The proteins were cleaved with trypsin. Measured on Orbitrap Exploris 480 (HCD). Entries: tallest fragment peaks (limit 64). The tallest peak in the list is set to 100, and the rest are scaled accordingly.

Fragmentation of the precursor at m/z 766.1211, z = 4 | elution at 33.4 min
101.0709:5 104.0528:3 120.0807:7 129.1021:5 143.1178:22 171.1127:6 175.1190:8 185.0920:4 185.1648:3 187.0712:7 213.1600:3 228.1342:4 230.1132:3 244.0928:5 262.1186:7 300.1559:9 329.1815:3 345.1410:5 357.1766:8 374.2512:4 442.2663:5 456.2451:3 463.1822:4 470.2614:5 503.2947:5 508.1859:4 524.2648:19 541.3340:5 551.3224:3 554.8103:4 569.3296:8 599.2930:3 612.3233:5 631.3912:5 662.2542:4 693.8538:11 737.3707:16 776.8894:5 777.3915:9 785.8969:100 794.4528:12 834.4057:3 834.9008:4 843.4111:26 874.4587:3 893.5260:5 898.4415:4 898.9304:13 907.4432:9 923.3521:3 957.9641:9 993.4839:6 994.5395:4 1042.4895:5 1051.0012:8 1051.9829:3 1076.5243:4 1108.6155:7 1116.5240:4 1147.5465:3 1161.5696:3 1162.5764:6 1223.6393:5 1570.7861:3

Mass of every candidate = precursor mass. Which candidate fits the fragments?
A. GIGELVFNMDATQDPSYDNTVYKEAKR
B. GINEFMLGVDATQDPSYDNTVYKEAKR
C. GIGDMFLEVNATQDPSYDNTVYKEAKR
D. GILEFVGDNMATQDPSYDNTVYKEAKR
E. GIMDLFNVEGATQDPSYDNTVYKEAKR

Candidate A. Per candidate, the matched b and y ions number 27 for A, 24 for B, 23 for C, 22 for D and 22 for E.

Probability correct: 99%
Fragment annotation:
| m/z | ion |
|---|---|
| 175.1190 | y1+ |
| 374.2512 | y3+ |
| 503.2947 | y4+ |
| 631.3912 | y5+ |
| 794.4528 | y6+ |
| 893.5260 | y7+ |
| 1108.6155 | y9+ |
| 554.8103 | y9++ |
| 1223.6393 | y10+ |
| 612.3233 | y10++ |
| 693.8538 | y11++ |
| 737.3707 | y12++ |
| 1570.7861 | y13+ |
| 785.8969 | y13++ |
| 524.2648 | y13+++ |
| 843.4111 | y14++ |
| 907.4432 | y15++ |
| 957.9641 | y16++ |
| 993.4839 | y17++ |
| 1051.0012 | y18++ |
| 1116.5240 | y19++ |
| 171.1127 | b2+ |
| 228.1342 | b3+ |
| 357.1766 | b4+ |
| 470.2614 | b5+ |
| 569.3296 | b6+ |
| 1147.5465 | b11+ |
| 776.8894 | y13-H2O++ |
| 777.3915 | y13-NH3++ |
| 834.4057 | y14-H2O++ |
| 834.9008 | y14-NH3++ |
| 898.4415 | y15-H2O++ |
| 898.9304 | y15-NH3++ |
| 1042.4895 | y18-NH3++ |
| 551.3224 | b6-H2O+ |
| 143.1178 | a2+ |
| 329.1815 | a4+ |
| 442.2663 | a5+ |
| 541.3340 | a6+ |
| 185.0920 | int. PS |
| 185.1648 | int. LV-CO |
| 187.0712 | int. GE |
| 213.1600 | int. LV |
| 230.1132 | int. TQ |
| 244.0928 | int. QD |
| 262.1186 | int. FN |
| 300.1559 | int. IGE |
| 345.1410 | int. TQD |
| 463.1822 | int. DPSY |
| 508.1859 | int. FNMD |
| 101.0709 | Q immonium |
| 104.0528 | M immonium |
| 120.0807 | F immonium |